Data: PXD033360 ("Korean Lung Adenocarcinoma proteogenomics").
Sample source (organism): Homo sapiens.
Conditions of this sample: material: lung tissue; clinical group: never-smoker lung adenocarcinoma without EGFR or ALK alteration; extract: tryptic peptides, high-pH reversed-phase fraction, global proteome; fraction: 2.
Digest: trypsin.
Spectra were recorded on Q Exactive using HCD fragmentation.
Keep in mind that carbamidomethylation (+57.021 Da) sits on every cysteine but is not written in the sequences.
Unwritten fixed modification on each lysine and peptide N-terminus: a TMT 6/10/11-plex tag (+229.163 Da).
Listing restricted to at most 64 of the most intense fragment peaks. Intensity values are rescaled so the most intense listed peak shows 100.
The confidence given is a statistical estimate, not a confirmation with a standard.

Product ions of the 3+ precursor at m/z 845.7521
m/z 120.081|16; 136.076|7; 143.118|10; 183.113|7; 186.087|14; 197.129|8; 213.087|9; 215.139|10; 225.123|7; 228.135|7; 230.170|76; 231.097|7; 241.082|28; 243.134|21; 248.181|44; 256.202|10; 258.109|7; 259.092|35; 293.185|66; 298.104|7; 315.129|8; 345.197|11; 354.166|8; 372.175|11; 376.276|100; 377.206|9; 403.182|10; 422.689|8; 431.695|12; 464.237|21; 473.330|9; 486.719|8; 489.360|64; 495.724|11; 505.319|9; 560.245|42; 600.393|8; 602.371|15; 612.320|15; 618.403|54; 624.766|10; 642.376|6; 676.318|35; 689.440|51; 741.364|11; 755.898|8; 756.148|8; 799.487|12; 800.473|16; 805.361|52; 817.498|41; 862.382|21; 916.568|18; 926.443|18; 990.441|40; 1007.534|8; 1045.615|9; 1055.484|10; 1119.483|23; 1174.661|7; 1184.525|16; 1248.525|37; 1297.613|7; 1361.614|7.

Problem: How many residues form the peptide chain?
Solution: The peptide is 18 residues long.

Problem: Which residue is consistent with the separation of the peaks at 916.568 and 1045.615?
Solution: The match is glutamate (E): gap 129.047, residue mass 129.043.

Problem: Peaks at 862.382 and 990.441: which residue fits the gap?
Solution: Observed 128.059, residue mass 128.059, matched to glutamine (Q).

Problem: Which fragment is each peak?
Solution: {"186.087": "GQ internal", "213.087": "PD internal", "215.139": "EL-CO internal", "225.123": "EL-H2O internal", "228.135": "VQ internal", "230.170": "cleaved tag", "231.097": "EE-CO internal", "241.082": "EE-H2O internal", "243.134": "EL internal", "258.109": "QE internal", "259.092": "EE internal", "315.129": "EGQ internal", "354.166": "EEL-H2O internal", "372.175": "EEL internal", "376.276": "y1", "377.206": "b1", "464.237": "b2", "489.360": "y2", "600.393": "y3-H2O", "612.320": "b4-CH4SO", "618.403": "y3", "676.318": "b4", "689.440": "y4", "741.364": "b5-CH4SO", "799.487": "y5-H2O", "800.473": "y5-NH3", "805.361": "b5", "817.498": "y5", "862.382": "b6", "916.568": "y6", "926.443": "b7-CH4SO", "990.441": "b7", "1045.615": "y7", "1055.484": "b8-CH4SO", "1119.483": "b8", "1174.661": "y8", "1184.525": "b9-CH4SO", "1248.525": "b9", "1297.613": "b10-CH4SO", "1361.614": "b10"}

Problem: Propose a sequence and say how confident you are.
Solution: M(+15.99)SPDEGQEELEEVQAELK 0.99

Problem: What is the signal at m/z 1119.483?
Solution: m/z: 1119.483 | Ion: b8 | Description: the first 8 residues (MSPDEGQE), charge 1+